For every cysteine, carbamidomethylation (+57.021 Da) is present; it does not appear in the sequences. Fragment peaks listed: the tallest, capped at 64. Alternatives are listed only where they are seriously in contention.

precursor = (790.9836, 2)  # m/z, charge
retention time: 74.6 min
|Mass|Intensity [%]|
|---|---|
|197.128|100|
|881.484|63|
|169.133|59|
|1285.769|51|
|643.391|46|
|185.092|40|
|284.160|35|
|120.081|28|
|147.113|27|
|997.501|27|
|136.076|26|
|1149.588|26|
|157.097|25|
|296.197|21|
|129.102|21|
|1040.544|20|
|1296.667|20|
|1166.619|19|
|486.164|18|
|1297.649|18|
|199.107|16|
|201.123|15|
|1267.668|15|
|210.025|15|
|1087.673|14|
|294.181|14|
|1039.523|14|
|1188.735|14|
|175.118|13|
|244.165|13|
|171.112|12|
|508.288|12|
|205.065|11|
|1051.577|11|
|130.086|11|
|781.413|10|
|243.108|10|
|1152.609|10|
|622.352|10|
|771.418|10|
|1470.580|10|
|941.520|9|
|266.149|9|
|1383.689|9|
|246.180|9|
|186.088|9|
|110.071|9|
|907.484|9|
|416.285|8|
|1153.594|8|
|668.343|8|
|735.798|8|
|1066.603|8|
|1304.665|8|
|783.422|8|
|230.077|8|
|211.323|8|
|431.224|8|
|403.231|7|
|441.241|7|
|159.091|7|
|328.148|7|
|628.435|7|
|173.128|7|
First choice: VPVPTGSTTILVAVVK (0.50) or VPVPTGSTTLLVAVVK (0.50)
Leucine and isoleucine cannot be told apart here.
Annotation under the best match: 197.128 is b2, 169.133 is a2, 1285.769 is y13, 643.391 is y13^2+, 147.113 is y1, 296.197 is b3, 129.102 is y1-H2O, 1087.673 is y11, 294.181 is int(PVP), 130.086 is y1-NH3, 246.180 is y2, 416.285 is y4, 1066.603 is b11, 628.435 is y6

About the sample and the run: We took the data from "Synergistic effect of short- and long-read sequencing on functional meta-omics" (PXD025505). Sample conditions: organism: human gut metagenome; material: feces; clinical group: healthy; extract: protein fraction from sequential DNA/RNA/protein extraction, in-gel tryptic digest. Protein cleavage by trypsin. Run on Q Exactive HF.